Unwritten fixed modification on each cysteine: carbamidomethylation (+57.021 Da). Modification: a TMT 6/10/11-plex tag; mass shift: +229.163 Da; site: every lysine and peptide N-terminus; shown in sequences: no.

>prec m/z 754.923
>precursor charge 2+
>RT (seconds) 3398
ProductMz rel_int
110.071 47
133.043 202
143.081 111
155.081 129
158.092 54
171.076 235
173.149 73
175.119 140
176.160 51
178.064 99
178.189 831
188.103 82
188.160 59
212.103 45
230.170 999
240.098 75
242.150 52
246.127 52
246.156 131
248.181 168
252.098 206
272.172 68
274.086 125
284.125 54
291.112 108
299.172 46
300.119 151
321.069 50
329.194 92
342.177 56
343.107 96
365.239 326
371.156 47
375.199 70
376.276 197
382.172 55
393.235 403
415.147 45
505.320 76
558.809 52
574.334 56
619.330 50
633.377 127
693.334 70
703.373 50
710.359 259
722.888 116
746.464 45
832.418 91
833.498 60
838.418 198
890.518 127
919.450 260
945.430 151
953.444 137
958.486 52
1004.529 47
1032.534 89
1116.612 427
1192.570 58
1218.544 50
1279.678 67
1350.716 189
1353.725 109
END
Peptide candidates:
1) YPEGSLQEK	99%
Chemical formula: C62[13C]8H111N13[15N]2O21 | Calculated mass: 1507.8288 Da | Share of listed intensity explained: 34% | Backbone bonds with an ion: 7 of 8 | Protein's organism: Homo sapiens | Measured neutral mass: 1507.831 Da | Residues the ladder does not order: P2-E3
Peaks accounted for: [(230.170, "whole tag"), (284.125, "PEG internal"), (365.239, "a1"), (371.156, "PEGS internal"), (376.276, "y1"), (393.235, "b1"), (505.320, "y2"), (558.809, "y8^2"), (619.330, "b3"), (633.377, "y3"), (746.464, "y4"), (833.498, "y5"), (890.518, "y6"), (1004.529, "b7"), (1116.612, "y8")]

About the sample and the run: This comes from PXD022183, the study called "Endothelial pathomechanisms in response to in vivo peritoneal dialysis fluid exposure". Sample from Homo sapiens. Enzyme used for proteolysis: trypsin. Measured on Q Exactive (HCD).